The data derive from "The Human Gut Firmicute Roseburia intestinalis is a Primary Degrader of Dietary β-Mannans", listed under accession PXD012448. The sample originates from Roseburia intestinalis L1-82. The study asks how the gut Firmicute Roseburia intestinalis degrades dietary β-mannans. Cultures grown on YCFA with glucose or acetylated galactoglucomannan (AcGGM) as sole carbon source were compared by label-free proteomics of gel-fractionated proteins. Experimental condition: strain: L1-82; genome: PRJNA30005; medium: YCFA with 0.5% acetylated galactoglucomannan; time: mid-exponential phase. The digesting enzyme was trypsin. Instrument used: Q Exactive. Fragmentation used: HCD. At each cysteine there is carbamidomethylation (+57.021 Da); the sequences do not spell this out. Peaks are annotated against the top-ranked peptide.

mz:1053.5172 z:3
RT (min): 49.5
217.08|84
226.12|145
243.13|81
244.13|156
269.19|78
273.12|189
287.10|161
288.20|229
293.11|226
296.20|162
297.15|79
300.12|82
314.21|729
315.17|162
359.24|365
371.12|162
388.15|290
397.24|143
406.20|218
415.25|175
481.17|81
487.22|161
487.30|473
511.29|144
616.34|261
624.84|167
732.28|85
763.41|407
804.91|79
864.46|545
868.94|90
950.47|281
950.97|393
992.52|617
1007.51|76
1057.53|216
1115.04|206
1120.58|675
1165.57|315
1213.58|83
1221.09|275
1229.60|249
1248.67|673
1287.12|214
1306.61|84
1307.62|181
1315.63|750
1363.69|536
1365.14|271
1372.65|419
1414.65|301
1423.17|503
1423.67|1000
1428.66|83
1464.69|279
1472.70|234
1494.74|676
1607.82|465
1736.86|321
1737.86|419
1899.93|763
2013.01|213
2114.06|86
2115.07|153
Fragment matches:
* 288.20 = y2 +LR
* 359.24 = y3 +A
* 487.30 = y4 +Q
* 616.34 = y5 +E
* 763.41 = y6 +F
* 864.46 = y7 +T
* 992.52 = y8 +Q
* 1120.58 = y9 +Q
* 1248.67 = y10 +K
* 624.84 = y10^2+
* 1363.69 = y11 +D
* 1494.74 = y12 +M
* 1607.82 = y13 +L
* 1736.86 = y14 +E
* 868.94 = y14^2+
* 1899.93 = y15 +Y
* 950.47 = y15^2+
* 2013.01 = y16 +I
* 2114.06 = y17 +T
* 1057.53 = y17^2+
* 1115.04 = y18^2+ +D
* 1165.57 = y19^2+ +T
* 1229.60 = y20^2+ +Q
* 1287.12 = y21^2+ +D
* 1315.63 = y22^2+ +G
* 1372.65 = y23^2+ +N
* 1423.17 = y24^2+ +T
* 1472.70 = y25^2+ +V
* 314.21 = b3 +TIV
* 415.25 = b4 +T
* 1221.09 = y20-NH3^2+
* 1306.61 = y22-H2O^2+
* 1414.65 = y24-NH3^2+
* 296.20 = b3-H2O
* 397.24 = b4-H2O
* 511.29 = b5-H2O
* 217.08 = internal TD
* 243.13 = internal EL
* 244.13 = internal DK
* 273.12 = internal TNG
* 287.10 = internal NGD
* 293.11 = internal YE
* 297.15 = internal VTN-H2O
* 315.17 = internal VTN
* 388.15 = internal TNGD
* 406.20 = internal IYE
* 950.97 = y15^2+ isotope
* 1423.67 = y24^2+ isotope
* 1737.86 = y14 isotope
* 2115.07 = y17 isotope
Peptide: TIVTNGDQTDTIYELMDKQQTFEQALR (prob. 99%)
Mods: none
Theoretical neutral mass: 3157.5238 Da
Precursor error: +1.9 ppm
Bonds covered: 24 of 26
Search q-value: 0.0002
Observed mass: 3157.530 Da